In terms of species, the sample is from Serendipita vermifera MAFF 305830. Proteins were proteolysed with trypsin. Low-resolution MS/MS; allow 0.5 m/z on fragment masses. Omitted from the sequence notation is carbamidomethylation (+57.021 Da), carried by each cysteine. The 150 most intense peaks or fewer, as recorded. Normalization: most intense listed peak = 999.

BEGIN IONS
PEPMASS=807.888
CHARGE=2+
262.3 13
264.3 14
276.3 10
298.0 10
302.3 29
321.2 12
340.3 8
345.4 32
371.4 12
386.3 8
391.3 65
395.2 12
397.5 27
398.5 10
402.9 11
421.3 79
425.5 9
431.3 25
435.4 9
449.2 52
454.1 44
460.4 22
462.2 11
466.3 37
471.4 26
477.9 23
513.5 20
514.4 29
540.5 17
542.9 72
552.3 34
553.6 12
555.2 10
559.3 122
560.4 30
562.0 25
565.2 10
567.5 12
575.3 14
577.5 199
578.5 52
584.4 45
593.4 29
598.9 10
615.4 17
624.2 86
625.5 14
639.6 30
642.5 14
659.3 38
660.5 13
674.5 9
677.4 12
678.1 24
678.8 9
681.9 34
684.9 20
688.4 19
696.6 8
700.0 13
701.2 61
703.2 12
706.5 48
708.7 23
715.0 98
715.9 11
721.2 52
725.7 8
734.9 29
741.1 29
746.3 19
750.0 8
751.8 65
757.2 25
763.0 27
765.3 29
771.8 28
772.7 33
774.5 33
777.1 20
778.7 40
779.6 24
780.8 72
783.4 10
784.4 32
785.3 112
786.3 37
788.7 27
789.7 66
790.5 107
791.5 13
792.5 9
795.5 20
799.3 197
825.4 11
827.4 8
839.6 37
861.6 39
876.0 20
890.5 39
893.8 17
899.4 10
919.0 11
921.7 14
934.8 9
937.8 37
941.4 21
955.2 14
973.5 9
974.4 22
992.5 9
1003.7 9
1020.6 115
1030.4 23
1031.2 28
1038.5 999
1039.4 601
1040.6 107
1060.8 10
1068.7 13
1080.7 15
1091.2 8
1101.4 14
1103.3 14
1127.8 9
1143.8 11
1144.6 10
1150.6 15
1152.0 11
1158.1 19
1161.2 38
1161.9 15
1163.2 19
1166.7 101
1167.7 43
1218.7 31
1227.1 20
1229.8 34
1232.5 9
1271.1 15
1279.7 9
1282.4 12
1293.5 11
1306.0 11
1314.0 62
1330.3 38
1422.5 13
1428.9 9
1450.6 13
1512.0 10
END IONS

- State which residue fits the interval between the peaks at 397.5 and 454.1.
  Observed difference: 56.6. Matching residue: glycine (G). Residue mass: 57.0.

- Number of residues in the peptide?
  15 amino acid residues.

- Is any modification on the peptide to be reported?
  No, none.

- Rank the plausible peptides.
  SVDFQPESTGLGSYK (prob. 0.99)

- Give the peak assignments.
  397.5  y3
454.1  y4
624.2  y6
941.4  y9
471.4  y9++
1038.5  y10
1166.7  y11
715.0  y13++
302.3  b3
449.2  b4
577.5  b5
890.5  b8
1218.7  b12
431.3  b4-H2O
559.3  b5-H2O
785.3  b7-H2O
974.4  b9-NH3
1030.4  b10-H2O
421.3  a4
1020.6  y10-H2O or a10
799.3  precursor-H2O++
398.5  y3 isotope
578.5  b5 isotope
1039.4  y10 isotope
1167.7  y11 isotope

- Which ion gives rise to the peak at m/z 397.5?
  The identity of the m/z 397.5 peak is y3: the last 3 residues (SYK), charge 1+.

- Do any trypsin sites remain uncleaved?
  There are none.